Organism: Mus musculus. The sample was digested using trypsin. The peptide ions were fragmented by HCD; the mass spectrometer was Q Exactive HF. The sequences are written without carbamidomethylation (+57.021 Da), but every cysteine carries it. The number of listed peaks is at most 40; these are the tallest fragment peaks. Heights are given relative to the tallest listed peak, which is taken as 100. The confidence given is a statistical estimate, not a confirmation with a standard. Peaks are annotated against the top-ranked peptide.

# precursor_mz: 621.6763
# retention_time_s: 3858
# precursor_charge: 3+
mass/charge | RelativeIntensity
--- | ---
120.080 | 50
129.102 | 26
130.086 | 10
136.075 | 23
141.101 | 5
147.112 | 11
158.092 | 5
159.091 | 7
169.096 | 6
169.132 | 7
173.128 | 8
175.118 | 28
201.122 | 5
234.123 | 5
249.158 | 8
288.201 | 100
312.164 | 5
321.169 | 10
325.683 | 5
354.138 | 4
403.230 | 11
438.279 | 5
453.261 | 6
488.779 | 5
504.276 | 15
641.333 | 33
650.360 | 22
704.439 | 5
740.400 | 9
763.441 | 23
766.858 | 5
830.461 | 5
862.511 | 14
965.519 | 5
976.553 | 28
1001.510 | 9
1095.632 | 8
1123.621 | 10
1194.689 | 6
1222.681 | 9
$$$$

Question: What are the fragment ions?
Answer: y(1) +R (175.118), y(2) +L (288.201), y(3) +N[+0.9840] (403.230), y(4) +T (504.276), y(5) +H (641.333), y(5)(2+) (321.169), y(6) +V (740.400), y(8) +NF (1001.510), b(2) +AP (169.096), b(4) +IR (438.279), b(6) +PD (650.360), b(6)(2+) (325.683), b(7) +I (763.441), b(8) +V (862.511), b(9) +N (976.553), b(9)(2+) (488.779), b(10) +F (1123.621), b(11) +V (1222.681), y(1)-17 (158.092), y(5)-18(2+) (312.164), a(2) (141.101), a(10) (1095.632), a(11) (1194.689), int. HTN[+0.9840] (354.138), imm F (120.080)

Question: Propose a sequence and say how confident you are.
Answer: APIRPDIVNFVHTN[+0.9840]LR (0.99)

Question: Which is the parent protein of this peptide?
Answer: Large ribosomal subunit protein uL4 (Rpl4, Q9D8E6), residues 30 to 45.

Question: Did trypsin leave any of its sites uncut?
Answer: Missed cleavages: none.

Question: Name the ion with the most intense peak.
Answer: m/z 288.201 is y(2): the last 2 residues (LR), charge 1+.